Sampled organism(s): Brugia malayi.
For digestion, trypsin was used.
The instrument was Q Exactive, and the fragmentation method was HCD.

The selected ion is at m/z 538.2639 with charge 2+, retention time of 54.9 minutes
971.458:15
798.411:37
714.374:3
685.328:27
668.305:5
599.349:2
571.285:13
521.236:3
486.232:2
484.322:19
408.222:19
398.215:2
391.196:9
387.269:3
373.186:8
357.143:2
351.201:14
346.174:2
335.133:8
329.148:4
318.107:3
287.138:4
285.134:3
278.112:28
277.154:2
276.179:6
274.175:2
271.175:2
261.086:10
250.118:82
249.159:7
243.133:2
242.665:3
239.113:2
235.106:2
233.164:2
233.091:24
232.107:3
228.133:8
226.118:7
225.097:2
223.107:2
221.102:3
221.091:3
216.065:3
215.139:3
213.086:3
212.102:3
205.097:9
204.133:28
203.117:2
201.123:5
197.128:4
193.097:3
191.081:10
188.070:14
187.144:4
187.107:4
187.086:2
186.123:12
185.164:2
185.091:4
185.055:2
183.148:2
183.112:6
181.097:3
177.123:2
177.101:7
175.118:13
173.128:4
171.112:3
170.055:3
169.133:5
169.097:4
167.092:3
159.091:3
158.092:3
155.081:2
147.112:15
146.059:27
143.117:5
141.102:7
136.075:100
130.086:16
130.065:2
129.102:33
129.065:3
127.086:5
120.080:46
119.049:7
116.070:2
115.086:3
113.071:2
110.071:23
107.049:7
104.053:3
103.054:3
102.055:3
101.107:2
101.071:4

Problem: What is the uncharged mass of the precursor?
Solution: A neutral mass of 1074.513 Da follows from (m/z − 1.00728) × 2.

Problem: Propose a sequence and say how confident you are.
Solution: NYINYGFGK
ID confidence: 0.99

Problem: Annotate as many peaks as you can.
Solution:
y1: 147.112
y2: 204.133
y3: 351.201
y4: 408.222
y5: 571.285
y6: 685.328
y7: 798.411
b2: 278.112
b3: 391.196
b5: 668.305
y1-18: 129.102
y1-17: 130.086
y2-18: 186.123
y2-17: 187.107
b2-17: 261.086
b3-18: 373.186
a2: 250.118
int(GF-28): 177.101
int(YG-28): 193.097
int(GF): 205.097
int(YG): 221.091
int(IN): 228.133
int(YI-28): 249.159
int(YI): 277.154
int(NYG): 335.133
immonium K: 101.107
immonium F: 120.080
immonium Y: 136.075

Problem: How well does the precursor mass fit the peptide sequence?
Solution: Since the calculated m/z is 538.2640, the error works out to -0.2 ppm.

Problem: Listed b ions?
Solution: b2, b3 and b5.